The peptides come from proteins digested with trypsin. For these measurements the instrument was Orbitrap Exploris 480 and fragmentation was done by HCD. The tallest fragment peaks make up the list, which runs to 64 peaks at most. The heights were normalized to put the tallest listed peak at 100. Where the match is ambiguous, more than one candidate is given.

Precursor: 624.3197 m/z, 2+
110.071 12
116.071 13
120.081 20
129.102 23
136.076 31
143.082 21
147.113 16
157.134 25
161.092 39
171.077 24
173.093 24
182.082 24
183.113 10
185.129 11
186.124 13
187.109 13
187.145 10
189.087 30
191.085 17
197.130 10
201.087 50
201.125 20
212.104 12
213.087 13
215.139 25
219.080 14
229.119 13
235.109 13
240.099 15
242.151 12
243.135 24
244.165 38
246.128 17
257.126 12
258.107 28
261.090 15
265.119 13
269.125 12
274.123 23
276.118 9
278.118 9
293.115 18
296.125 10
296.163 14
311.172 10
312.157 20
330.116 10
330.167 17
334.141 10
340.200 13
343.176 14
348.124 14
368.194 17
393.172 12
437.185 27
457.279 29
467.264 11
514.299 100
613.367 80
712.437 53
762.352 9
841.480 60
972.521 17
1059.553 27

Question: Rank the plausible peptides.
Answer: TSSMEVVGPNVK
Confidence: high

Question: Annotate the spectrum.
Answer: 129.102 = y1-H2O, 147.113 = y1, 161.092 = a2, 171.077 = b2-H2O, 189.087 = b2, 258.107 = b3-H2O, 269.125 = internal GPN, 276.118 = b3, 311.172 = internal PNV, 348.124 = internal SME, 368.194 = internal VGPN, 457.279 = y4, 514.299 = y5, 613.367 = y6, 712.437 = y7, 841.480 = y8, 972.521 = y9, 1059.553 = y10